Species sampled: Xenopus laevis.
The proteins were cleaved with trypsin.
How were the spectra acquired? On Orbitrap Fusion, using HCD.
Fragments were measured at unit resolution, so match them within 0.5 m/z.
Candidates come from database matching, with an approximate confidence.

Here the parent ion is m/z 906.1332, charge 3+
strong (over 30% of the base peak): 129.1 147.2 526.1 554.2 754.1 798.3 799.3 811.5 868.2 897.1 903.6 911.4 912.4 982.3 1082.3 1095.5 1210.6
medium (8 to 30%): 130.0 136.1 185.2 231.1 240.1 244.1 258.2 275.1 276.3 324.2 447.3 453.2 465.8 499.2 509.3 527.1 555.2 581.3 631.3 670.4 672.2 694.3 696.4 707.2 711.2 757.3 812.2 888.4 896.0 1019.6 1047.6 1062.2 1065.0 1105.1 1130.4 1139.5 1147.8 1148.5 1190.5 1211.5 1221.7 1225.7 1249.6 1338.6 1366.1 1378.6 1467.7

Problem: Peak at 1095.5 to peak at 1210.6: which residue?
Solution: The step is 115.1; aspartate (D) has residue mass 115.0 and matches it.

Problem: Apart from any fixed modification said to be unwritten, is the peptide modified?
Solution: None.

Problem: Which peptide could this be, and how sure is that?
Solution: TEEGHPFKPLLEKDIALSSDSFQK (0.99)

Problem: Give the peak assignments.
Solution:
y1-H2O 129.1
y1 147.2
b2 231.1
y2-NH3 258.2
y2 275.1
y4 509.3
b5 554.2
b5 13C 555.2
y6-NH3 694.3
y6 711.2
b13²⁺ 754.1
y7 or b7 798.3
b14²⁺ 811.5
b15²⁺ 868.2
y16²⁺ 896.0
b16²⁺ 903.6
y8 911.4
y8 13C 912.4
y9 982.3
y19²⁺ 1082.3
y10 1095.5
b21²⁺ 1148.5
y11 1210.6
y11 13C 1211.5
b22²⁺ or a11 1221.7
b11 1249.6
y12 1338.6
b12 1378.6
y13 1467.7

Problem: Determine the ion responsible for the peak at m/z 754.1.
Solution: The peak at m/z 754.1 is assigned to b13²⁺, which represents the first 13 residues (TEEGHPFKPLLEK), charge 2+.

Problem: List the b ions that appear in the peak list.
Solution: b2, b5, b11, b12, b13, b14, b15, b16 and b21.

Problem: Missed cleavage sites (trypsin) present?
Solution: Count: 1. Location: after K13.

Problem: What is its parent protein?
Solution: Reticulon-3-B (rtn3-b, Q68EW1), residues 88 to 111.